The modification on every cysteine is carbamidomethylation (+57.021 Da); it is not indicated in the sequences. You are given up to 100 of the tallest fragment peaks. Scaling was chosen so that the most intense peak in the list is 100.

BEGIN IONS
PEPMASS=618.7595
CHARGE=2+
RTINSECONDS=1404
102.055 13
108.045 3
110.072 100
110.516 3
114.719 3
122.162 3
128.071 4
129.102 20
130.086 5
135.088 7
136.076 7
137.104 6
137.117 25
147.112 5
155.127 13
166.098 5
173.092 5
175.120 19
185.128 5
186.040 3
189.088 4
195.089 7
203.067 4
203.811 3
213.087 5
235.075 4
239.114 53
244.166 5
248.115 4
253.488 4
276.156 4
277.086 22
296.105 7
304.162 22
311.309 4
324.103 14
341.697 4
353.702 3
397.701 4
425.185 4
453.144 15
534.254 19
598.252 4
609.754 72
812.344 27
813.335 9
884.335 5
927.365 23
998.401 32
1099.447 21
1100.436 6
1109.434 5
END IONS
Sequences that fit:
1. HTAN(+0.98)YDTEER (confident, 99%)
Mods: deamidation on N4; Molecular formula: C50H73N15O22; Mass error: -0.8 ppm; Cleavages seen: 7 of 9; Protein match: Protein SCAF11 (SCAF11, Q99590); Organism: Homo sapiens
Assignments: 102.055 = immonium E | 110.072 = immonium H | 136.076 = immonium Y | 173.092 = internal TA | 175.120 = y1 | 239.114 = b2 | 304.162 = y2 | 425.185 = b4 | 534.254 = y4 | 609.754 = prec-18^2+ | 812.344 = y6 | 927.365 = y7 | 998.401 = y8 | 1099.447 = y9

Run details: This one is from Homo sapiens. Recorded for this sample: material: formalin-fixed paraffin-embedded tumor tissue; clinical group: diffuse large B-cell lymphoma; mixed: patient tumor and super-SILAC cell line standard; extract: tryptic peptides, strong anion exchange fractionation. Proteins were digested with trypsin. The method of fragmentation was HCD.